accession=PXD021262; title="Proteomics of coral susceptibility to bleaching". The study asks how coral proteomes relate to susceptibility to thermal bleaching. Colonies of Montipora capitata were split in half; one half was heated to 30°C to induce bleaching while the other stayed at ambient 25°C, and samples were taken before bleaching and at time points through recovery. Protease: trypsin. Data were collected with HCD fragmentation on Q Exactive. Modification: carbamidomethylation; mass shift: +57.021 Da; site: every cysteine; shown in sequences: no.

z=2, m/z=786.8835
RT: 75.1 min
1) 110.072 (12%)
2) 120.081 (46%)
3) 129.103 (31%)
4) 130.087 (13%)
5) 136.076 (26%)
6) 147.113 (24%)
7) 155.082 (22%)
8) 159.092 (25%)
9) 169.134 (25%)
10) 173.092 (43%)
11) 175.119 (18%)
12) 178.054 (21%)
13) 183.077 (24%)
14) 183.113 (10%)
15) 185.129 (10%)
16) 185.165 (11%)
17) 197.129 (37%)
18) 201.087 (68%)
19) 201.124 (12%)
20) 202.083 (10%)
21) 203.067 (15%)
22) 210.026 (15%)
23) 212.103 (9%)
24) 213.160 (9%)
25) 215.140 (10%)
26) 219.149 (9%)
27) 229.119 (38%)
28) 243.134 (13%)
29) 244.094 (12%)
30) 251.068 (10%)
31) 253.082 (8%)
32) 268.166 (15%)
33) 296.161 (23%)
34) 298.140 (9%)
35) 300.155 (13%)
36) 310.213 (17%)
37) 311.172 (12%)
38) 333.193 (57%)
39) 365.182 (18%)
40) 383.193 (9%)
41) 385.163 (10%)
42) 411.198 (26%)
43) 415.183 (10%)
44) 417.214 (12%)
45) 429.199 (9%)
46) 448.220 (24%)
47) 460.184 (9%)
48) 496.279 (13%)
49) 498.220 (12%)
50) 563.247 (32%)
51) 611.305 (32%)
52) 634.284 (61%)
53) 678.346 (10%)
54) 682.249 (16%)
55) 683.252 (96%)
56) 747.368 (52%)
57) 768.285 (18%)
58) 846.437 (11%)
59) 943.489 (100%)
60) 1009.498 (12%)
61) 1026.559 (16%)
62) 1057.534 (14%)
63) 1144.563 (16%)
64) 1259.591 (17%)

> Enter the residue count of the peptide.
14 amino acid residues.

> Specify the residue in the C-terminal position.
Lysine (K).

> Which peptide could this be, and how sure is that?
EALDSNPVIADDWK - 99%

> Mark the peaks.
943.489: y8, 201.087: b2, 634.284: y5, 333.193: y2, 747.368: y6, 173.092: a2, 229.119: internal-LD, 197.129: internal-PV, 563.247: y4, 611.305: internal-PVIADD, 129.103: y1-H2O, 159.092: imm(W), 169.134: internal-PV-CO, 183.077: b2-H2O, 147.113: y1, 448.220: y3, 296.161: b3-H2O, 1259.591: y11, 310.213: internal-PVI, 1144.563: y10, 203.067: internal-DS, 1057.534: y9, 300.155: internal-ALD, 130.087: y1-NH3, 496.279: internal-PVIAD, 498.220: b5-H2O, 201.124: internal-LD-CO, 311.172: internal-NPV, 185.165: internal-VI-CO, 846.437: y7, 185.129: internal-AL, 415.183: internal-IADD, 202.083: internal-SN, 212.103: internal-NP, 213.160: internal-VI, 429.199: b4

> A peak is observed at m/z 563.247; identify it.
That peak, m/z 563.247, is y4: the last 4 residues (DDWK), charge 1+.